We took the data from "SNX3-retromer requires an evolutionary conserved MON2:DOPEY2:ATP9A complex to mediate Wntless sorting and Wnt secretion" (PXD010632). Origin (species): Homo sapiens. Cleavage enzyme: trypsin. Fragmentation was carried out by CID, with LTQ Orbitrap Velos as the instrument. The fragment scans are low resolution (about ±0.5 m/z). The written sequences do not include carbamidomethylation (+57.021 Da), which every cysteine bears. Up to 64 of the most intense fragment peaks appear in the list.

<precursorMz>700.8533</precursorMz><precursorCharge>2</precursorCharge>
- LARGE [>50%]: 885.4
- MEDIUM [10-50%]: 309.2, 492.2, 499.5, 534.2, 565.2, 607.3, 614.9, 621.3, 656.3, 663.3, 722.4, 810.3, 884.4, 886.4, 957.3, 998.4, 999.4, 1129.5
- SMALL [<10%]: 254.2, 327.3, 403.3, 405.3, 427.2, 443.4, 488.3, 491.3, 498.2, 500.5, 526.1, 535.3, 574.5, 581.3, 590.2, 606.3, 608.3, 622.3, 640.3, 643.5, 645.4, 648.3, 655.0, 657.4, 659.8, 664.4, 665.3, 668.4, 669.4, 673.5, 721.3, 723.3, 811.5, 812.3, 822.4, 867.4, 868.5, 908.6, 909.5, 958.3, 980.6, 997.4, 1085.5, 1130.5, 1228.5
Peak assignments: y4 at 492.2 | y5 +D at 607.3 | y6 +D at 722.4 | y7 +Y at 885.4 | y7(2+) at 443.4 | y8 +L at 998.4 | y9 +M at 1129.5 | y9(2+) at 565.2 | y10 +V at 1228.5 | y10(2+) at 614.9 | y11(2+) +T at 665.3 | b4 at 403.3 | y7-H2O at 867.4 | y8-H2O at 980.6 | y11-H2O(2+) at 656.3 | b3-H2O at 254.2 | b5-H2O at 498.2 | a5 at 488.3 | y5 M+1 at 608.3 | y6 M+1 at 723.3 | y7 M+1 at 886.4 | y8 M+1 at 999.4 | y9 M+1 at 1130.5
Leading candidate: ATVMLYDDGNK[+8.0142]R[+10.0083] (confidence 99%)
Chemical formula: C46[13C]12H95N11[15N]6O20S
Precursor mass error: +2.6 ppm
Matched intensity: 58%
Bond coverage: 8 of 11
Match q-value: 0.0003
Protein: Vasodilator-stimulated phosphoprotein (VASP, P50552)
Taxon: Homo sapiens